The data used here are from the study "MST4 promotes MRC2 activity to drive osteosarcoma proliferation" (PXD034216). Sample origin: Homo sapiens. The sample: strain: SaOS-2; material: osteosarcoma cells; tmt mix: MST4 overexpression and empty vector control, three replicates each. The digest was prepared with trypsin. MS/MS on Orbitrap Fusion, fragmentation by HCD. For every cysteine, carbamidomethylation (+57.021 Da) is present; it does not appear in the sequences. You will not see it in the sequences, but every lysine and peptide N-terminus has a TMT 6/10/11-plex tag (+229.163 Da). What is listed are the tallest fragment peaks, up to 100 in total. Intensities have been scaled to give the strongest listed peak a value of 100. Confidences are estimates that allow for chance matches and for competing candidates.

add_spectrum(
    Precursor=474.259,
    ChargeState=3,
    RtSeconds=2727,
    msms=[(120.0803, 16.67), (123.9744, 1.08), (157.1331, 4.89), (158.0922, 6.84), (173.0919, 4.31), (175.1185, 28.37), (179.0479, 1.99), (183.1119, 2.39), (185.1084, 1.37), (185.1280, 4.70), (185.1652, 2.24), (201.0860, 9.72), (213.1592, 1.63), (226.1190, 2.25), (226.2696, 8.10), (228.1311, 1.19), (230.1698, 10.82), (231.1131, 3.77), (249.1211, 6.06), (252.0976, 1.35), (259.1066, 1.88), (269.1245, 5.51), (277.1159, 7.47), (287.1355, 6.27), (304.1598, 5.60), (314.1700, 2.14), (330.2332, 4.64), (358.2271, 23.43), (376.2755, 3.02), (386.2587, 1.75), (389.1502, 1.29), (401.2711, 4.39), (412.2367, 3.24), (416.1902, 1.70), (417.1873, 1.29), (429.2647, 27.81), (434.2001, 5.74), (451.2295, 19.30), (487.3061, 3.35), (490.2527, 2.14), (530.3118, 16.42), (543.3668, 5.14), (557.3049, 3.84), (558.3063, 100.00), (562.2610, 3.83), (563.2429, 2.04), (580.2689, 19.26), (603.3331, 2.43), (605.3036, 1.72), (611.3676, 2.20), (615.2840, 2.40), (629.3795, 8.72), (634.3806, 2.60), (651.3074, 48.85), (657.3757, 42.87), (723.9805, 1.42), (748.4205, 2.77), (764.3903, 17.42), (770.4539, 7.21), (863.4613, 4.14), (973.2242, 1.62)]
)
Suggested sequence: QAEVLAEFER
Confidence in the match: secure, 99%
Mods: only the fixed ones
Chemical formula: C60[13C]4H102N15[15N]O20
Calculated monoisotopic mass: 1419.7561 Da
Matched intensity: 88%
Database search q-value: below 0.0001
Source protein: U4/U6 small nuclear ribonucleoprotein Prp4 (PRPF4, O43172)
Position in protein: 83-92
Taxon: Homo sapiens
Precursor neutral mass: 1419.755 Da
Order taken from the database: none
Peak assignments: 120.0803 [imm. F], 157.1331 [internal LA-CO], 158.0922 [y1-NH3], 173.0919 [internal AE-CO], 175.1185 [y1], 185.1280 [internal LA], 185.1652 [internal VL-CO], 201.0860 [internal AE], 213.1592 [internal VL], 226.1190 [y3++], 230.1698 [intact tag], 249.1211 [internal EF-CO], 259.1066 [internal EF-H2O], 277.1159 [internal EF], 287.1355 [y2-NH3], 304.1598 [y2], 314.1700 [internal LAE], 330.2332 [a1], 358.2271 [b1], 401.2711 [a2], 412.2367 [b2-NH3], 429.2647 [b2], 434.2001 [y3-NH3], 451.2295 [y3], 530.3118 [a3], 558.3063 [b3], 562.2610 [y4-H2O], 563.2429 [y4-NH3], 580.2689 [y4], 629.3795 [a4], 651.3074 [y5], 657.3757 [b4], 764.3903 [y6], 770.4539 [b5], 863.4613 [y7]